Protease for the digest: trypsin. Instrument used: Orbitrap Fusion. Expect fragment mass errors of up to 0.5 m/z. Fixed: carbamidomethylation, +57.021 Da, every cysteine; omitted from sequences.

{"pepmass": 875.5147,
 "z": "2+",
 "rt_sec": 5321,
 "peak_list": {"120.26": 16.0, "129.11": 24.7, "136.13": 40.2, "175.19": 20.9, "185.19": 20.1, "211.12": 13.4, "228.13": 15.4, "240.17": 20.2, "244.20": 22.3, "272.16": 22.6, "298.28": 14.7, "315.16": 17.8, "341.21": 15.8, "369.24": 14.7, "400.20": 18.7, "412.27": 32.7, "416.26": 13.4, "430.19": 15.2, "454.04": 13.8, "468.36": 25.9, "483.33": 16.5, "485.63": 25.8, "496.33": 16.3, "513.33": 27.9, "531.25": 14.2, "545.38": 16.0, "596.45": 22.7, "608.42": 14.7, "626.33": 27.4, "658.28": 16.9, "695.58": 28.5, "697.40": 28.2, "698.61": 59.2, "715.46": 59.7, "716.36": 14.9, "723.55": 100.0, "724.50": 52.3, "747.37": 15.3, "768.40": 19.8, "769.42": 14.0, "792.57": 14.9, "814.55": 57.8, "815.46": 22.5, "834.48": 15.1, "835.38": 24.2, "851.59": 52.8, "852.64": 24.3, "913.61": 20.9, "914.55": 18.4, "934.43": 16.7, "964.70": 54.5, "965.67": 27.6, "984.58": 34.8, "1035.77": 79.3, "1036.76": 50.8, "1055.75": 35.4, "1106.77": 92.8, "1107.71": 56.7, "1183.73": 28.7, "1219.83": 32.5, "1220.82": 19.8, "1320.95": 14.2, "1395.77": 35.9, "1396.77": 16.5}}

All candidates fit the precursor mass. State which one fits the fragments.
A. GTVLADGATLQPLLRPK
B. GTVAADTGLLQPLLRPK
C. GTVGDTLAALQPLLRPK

Chosen: C (GTVGDTLAALQPLLRPK). b and y ions with a match: 8 for A, 8 for B and 16 for C.

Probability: 0.99
Annotation:
ion	m/z
y1-H2O	129.11
b3-H2O	240.17
y2	244.20
b4	315.16
y3	400.20
b5-H2O	412.27
b5	430.19
y4-NH3	496.33
b6-H2O or y4	513.33
b6	531.25
y5-H2O	608.42
b7-H2O	626.33
b8-H2O	697.40
b8	715.46
b8 isotope	716.36
y6	723.55
y6 isotope	724.50
b9-H2O	768.40
y7-NH3	834.48
y7	851.59
y7 isotope	852.64
y8	964.70
y8 isotope	965.67
y9	1035.77
y9 isotope	1036.76
y10	1106.77
y10 isotope	1107.71
y11	1219.83
y11 isotope	1220.82
y12	1320.95